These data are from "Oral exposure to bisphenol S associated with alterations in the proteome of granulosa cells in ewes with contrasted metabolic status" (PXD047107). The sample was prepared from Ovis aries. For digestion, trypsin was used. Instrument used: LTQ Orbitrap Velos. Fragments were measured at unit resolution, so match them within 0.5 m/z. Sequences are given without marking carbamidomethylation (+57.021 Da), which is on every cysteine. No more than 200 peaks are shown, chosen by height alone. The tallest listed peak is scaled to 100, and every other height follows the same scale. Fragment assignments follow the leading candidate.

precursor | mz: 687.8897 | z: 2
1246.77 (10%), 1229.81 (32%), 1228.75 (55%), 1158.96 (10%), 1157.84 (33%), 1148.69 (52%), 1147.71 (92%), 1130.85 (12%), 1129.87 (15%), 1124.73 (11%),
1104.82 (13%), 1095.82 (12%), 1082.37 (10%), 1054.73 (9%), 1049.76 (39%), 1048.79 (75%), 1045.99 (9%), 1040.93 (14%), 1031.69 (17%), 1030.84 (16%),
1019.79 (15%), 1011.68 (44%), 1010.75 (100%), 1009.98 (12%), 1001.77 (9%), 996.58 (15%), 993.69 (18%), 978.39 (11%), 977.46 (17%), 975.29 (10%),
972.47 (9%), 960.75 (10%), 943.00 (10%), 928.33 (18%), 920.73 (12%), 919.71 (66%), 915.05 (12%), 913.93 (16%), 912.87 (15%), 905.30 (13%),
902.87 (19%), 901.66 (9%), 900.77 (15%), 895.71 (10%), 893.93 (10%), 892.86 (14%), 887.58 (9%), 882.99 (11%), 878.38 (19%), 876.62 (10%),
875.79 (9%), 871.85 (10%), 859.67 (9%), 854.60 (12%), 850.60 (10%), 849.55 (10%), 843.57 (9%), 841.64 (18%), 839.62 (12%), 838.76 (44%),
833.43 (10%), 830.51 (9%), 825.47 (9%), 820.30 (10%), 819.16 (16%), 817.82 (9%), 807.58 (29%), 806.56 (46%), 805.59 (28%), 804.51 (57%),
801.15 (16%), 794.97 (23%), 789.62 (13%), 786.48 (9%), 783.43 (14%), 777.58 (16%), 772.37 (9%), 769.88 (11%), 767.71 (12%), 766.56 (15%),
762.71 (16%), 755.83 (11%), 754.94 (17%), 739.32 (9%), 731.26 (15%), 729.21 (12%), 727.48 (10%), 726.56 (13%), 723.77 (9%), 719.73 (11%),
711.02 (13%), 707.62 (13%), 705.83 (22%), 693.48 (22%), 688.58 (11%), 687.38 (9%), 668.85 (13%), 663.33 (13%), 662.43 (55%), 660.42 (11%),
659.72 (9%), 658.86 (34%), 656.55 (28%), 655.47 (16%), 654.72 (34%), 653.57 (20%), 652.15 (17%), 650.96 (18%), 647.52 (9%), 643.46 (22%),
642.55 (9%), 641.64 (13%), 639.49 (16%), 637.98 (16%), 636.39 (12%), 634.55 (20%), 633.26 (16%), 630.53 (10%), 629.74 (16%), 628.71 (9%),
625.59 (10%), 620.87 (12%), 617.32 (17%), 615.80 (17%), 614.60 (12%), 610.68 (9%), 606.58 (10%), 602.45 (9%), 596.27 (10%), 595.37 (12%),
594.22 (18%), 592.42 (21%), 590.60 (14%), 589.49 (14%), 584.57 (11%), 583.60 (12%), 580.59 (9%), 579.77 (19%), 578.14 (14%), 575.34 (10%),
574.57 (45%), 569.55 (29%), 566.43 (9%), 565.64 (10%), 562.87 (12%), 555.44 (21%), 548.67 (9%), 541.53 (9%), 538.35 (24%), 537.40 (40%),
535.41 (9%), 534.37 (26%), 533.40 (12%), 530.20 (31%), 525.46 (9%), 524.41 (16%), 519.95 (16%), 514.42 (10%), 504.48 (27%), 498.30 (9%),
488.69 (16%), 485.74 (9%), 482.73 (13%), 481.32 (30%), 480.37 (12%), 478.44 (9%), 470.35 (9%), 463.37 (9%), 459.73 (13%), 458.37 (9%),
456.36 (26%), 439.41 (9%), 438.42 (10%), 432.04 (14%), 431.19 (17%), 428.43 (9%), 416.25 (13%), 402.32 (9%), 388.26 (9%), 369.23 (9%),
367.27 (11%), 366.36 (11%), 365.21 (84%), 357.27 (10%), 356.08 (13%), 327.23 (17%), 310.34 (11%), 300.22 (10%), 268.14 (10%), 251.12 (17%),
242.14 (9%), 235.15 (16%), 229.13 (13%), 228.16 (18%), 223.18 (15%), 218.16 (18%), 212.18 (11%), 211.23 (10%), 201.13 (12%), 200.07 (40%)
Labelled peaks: 1010.75 b9 | 1147.71 y10 | 365.21 y3 | 1048.79 y9 | 919.71 y8 | 1228.75 b11 | 1148.69 y10 isotope | 806.56 y7 | 574.57 y10²⁺ | 838.76 b7 | 1011.68 b9 isotope | 537.40 y5 | 1049.76 y9 isotope | 1157.84 b10 | 1229.81 b11 isotope | 569.55 b5 | 807.58 y7 isotope | 456.36 b4 | 693.48 y6 | 218.16 y2 | 228.16 b2 | 327.23 b3 | 920.73 y8 isotope | 480.37 y4 | 839.62 b7 isotope | 366.36 y3 isotope | 310.34 b3-NH3 | 438.42 b4-H2O | 211.23 b2-NH3 | 895.71 b8 | 1158.96 b10 isotope
Sequence: NIVEILRGDFAK 99%
Modifications: none
Formula: C62H103N17O18
Monoisotopic mass: 1373.7667 Da
Share of listed intensity explained: 32%
Cleavages seen: 10 of 11
Order not shown by the fragments: N1-I2